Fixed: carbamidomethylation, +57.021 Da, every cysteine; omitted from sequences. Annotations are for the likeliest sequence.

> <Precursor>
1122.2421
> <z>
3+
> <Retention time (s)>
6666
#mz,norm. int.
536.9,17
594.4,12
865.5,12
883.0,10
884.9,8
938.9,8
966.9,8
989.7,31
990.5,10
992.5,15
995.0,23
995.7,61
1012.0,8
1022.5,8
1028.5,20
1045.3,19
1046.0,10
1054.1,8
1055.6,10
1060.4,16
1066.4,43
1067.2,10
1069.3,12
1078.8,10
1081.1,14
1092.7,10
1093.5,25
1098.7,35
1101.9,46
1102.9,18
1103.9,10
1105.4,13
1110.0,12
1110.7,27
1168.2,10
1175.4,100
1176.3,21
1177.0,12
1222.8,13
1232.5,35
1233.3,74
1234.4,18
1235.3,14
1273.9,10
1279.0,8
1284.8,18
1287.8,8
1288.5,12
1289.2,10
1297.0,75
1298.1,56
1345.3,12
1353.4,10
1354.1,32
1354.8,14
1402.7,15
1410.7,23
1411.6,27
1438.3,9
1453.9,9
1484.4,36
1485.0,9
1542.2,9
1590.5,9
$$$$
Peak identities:
- 966.9: y_17^2+
- 995.7: y_18^2+
- 1045.3: y_19^2+
- 1101.9: y_20^2+
- 1175.4: y_21^2+
- 1233.3: y_22^2+
- 1297.0: y_23^2+
- 1354.1: y_24^2+
- 1410.7: y_25^2+
- 1484.4: y_26^2+
- 1542.2: y_27^2+
- 1028.5: y_27^3+
- 1066.4: y_28^3+
- 1098.7: y_29^3+
- 1438.3: b_26^2+
- 1055.6: y_9-H2O
Best hit: APNDFNLKDFNVGGYIQAVLDRNLAEN[Deamidated]ISR
Certainty: very low, 35%
Alternatives: APNDFNLKDFNVGGYIQ[Deamidated]AVLDRNLAENISR (very low, 25%); APNDFNLKDFNVGGYIQAVLDRN[Deamidated]LAENISR (very low, 15%); another sequence or form (very low, 25%)
The peaks do not settle the modification site.
Precursor neutral mass: 3363.704 Da

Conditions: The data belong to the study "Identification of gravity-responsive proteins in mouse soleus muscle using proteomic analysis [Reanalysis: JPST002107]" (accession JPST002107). Sample source (organism): Mus musculus. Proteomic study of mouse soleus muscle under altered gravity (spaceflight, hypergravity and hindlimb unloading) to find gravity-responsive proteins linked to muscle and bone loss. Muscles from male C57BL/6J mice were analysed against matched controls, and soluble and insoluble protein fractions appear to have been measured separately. Cleaved with trypsin. MS/MS on LTQ Orbitrap Elite, fragmentation by CID. Fragments were measured at unit resolution, so match them within 0.5 m/z.